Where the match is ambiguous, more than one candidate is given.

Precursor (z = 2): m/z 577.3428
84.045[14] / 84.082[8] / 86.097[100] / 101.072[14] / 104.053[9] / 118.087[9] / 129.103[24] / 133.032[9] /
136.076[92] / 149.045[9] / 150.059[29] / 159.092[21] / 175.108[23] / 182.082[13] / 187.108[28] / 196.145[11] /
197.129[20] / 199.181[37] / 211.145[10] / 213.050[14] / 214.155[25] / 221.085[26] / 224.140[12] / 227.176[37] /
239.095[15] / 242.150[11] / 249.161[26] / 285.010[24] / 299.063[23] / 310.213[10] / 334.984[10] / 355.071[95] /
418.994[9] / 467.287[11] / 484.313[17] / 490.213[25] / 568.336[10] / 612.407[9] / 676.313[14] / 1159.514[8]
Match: QLWNKPLVGV (99%)
Chemical formula: C55H88N14O13
Theoretical neutral mass: 1152.6655 Da
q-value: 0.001
Species: Homo sapiens
Order not shown by the fragments: Q1-L2, W3-N4, P6-V8
Annotated peaks:
84.045 Q-NH3 immonium
84.082 K-NH3 immonium
86.097 L/I immonium
101.072 a1
118.087 y1
159.092 W immonium
175.108 y2
214.155 a2
224.140 b2-H2O
242.150 b2
310.213 int. PLV
484.313 y5
568.336 precursor-H2O++
612.407 y6

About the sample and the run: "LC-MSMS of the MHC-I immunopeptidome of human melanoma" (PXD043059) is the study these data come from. Source species: Homo sapiens. The sample: extract: MHC class I immunoprecipitated peptides. Enzyme: none (no digestion step). Acquisition was done on orbitrap.